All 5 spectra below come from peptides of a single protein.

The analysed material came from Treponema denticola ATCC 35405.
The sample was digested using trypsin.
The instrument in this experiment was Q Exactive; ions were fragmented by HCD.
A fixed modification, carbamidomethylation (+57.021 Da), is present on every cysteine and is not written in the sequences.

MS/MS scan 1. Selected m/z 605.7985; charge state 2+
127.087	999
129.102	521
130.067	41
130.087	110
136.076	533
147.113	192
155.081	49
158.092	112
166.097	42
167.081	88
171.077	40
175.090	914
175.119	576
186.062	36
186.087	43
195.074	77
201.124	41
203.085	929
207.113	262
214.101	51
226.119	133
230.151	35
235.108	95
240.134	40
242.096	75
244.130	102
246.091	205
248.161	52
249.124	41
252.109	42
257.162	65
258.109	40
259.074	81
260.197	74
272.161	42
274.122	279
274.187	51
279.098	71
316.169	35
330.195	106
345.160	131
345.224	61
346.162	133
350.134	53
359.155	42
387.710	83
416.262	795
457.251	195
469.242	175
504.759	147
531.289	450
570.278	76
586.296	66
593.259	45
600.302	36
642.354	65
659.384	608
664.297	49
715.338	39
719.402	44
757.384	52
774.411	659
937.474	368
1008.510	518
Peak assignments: b2 = 203.09, a2 = 175.09, y4 = 416.26, y7 = 774.41, y6 = 659.38, y1 = 175.12, immonium Y = 136.08, y9 = 1008.51, y5 = 531.29, y8 = 937.47, b3 = 274.12, internal-AY-CO = 207.11, y8^2+ = 469.24, y9^2+ = 504.76, y1-NH3 = 158.09, y6^2+ = 330.20, internal-DK = 244.13, internal-AY = 235.11, y7^2+ = 387.71, y10^2+ = 570.28, internal-YD = 279.10, y2-NH3 = 257.16, y6-NH3 = 642.35, y3 = 345.22, internal-AYD = 350.13, y7-NH3 = 757.38, y2 = 274.19, internal-DKD = 359.16, internal-DAA = 258.11
Peptide: AMAYDKDAAVR
Conf.: confident, 99%
Not ruled out: none close

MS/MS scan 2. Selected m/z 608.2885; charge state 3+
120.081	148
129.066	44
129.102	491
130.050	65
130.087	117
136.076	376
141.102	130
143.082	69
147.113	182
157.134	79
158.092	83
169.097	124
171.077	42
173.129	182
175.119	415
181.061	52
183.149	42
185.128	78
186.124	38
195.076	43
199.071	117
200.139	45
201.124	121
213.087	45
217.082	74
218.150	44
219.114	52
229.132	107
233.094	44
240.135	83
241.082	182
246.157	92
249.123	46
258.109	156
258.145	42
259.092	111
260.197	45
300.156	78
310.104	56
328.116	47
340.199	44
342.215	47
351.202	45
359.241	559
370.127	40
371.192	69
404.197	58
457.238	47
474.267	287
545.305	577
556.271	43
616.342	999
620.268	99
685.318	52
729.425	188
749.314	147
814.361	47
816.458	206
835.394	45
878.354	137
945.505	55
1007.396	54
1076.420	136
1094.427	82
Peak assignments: y6 = 616.34, y5 = 545.31, y3 = 359.24, y1 = 175.12, y4 = 474.27, y8 = 816.46, y7 = 729.43, internal-SL-CO = 173.13, internal-EE-H2O = 241.08, internal-AAD = 258.11, b2-H2O^2+ = 120.08, b6 = 749.31, b7 = 878.35, b9-H2O = 1076.42, internal-SL = 201.12, internal-SE-H2O = 199.07, internal-EE = 259.09, y2-NH3 = 229.13, b5 = 620.27, y2 = 246.16, y1-NH3 = 158.09, b2-NH3 = 240.14, b9 = 1094.43, internal-LA-CO = 157.13, internal-ADL = 300.16, internal-LA = 185.13, internal-SE = 217.08, internal-AA = 143.08, internal-LAAD = 371.19, b3 = 404.20, y9 = 945.51, b8 = 1007.40, b6-CH4SO = 685.32, b7-CH4SO = 814.36, y3-NH3 = 342.22, y4-NH3 = 457.24, b3-CH4SO = 340.20, b5-CH4SO = 556.27
Peptide: KQM[Oxidation]SEEEESLAADLAR
Conf.: confident, 99%
Not ruled out: none close

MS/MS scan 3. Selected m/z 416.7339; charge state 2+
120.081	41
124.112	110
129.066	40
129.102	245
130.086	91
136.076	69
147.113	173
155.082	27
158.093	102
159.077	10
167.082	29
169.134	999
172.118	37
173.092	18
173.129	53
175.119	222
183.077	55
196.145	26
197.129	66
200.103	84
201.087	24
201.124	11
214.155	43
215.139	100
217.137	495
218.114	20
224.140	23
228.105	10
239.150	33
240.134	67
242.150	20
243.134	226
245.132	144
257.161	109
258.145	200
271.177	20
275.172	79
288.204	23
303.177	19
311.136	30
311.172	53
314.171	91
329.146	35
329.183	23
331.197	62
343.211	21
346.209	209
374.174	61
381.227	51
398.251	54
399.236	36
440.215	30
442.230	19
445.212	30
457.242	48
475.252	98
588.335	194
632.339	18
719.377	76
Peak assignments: a2 = 217.14, y1-H2O = 129.10, y3 = 346.21, y2-NH3 = 258.15, y5 = 588.34, y1 = 147.11, b2 = 245.13, y2-H2O = 257.16, y4 = 475.25, y1-NH3 = 130.09, internal-LEA = 314.17, y2 = 275.17, y6 = 719.38, internal-MLE = 374.17, y4-H2O = 457.24, internal-EAQ = 329.15, internal-EAQ-H2O = 311.14, internal-MLEA = 445.21, y3-NH3 = 329.18, internal-LEAQ = 442.23
Peptide: LMLEAQK
Conf.: confident, 99%
Not ruled out: none close

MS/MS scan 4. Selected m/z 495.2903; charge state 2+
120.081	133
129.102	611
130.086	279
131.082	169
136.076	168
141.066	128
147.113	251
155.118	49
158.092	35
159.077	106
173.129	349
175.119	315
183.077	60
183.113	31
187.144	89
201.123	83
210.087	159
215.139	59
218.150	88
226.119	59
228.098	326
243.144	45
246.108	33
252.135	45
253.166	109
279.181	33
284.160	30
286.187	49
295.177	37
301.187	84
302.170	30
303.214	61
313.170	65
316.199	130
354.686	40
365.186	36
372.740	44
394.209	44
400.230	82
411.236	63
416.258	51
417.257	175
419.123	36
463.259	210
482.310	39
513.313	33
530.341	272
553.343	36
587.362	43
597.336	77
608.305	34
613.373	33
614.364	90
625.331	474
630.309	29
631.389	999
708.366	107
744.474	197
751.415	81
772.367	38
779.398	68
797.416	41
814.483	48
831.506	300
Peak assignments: y5 = 631.39, internal-SI-CO = 173.13, b3-H2O = 228.10, y1 = 175.12, y7 = 831.51, y4 = 530.34, y6 = 744.47, y3 = 417.26, a2 = 131.08, y5^2+ = 316.20, b2-H2O = 141.07, b2 = 159.08, y5-NH3 = 614.36, internal-IT-CO = 187.14, internal-SI = 201.12, y3-NH3 = 400.23, y2 = 303.21, internal-IT = 215.14, y7^2+ = 416.26, y2-NH3 = 286.19, y7-NH3 = 814.48, internal-NK = 243.14, y6^2+ = 372.74, y1-NH3 = 158.09, y5-H2O = 613.37, b3 = 246.11, y4-NH3 = 513.31, internal-SI-H2O = 183.11, internal-TSI = 302.17, internal-TSI-H2O = 284.16
Peptide: GTSITLNKR
Conf.: confident, 99%
Not ruled out: none close

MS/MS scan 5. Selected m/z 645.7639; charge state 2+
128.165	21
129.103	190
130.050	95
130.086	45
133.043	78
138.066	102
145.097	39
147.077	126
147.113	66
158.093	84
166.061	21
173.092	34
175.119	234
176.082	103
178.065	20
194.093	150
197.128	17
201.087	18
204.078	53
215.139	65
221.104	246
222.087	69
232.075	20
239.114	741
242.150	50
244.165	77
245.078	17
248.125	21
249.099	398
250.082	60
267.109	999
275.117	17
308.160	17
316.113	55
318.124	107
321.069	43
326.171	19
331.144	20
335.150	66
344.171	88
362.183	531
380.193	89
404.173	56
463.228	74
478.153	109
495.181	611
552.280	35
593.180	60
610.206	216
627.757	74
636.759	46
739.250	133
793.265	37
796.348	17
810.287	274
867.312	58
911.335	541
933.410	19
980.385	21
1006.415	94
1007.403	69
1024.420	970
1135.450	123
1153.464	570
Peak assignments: b2 = 267.11, y8 = 1024.42, a2 = 239.11, y3 = 495.18, y9 = 1153.46, y7 = 911.34, b3-H2O = 362.18, b2-H2O = 249.10, y6 = 810.29, y1 = 175.12, y4 = 610.21, y5 = 739.25, y9-H2O = 1135.45, y3-NH3 = 478.15, y2-NH3 = 318.12, y8-H2O = 1006.42, b3 = 380.19, y1-NH3 = 158.09, immonium C(cam) = 133.04, b4-H2O = 463.23, y2 = 335.15, internal-LT = 215.14, y4-NH3 = 593.18, internal-AED = 316.11, precursor-H2O^2+ = 636.76, internal-CC = 321.07, internal-TA-CO = 145.10, y6-NH3 = 793.27, b5 = 552.28, internal-TA = 173.09, internal-AE = 201.09, internal-LT-H2O = 197.13, b7 = 796.35, internal-ED = 245.08
Peptide: HELTAEDCCR
Conf.: confident, 99%
Not ruled out: none close

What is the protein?
Oligoendopeptidase F, putative (TDE_2001, Q73L64).

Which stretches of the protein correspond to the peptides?
KQMSEEEESLAADLAR (145-160), AMAYDKDAAVR (196-206), GTSITLNKR (233-241), HELTAEDCCR (468-477), LMLEAQK (478-484).

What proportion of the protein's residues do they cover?
Of 597 residues, they cover 53 (9%).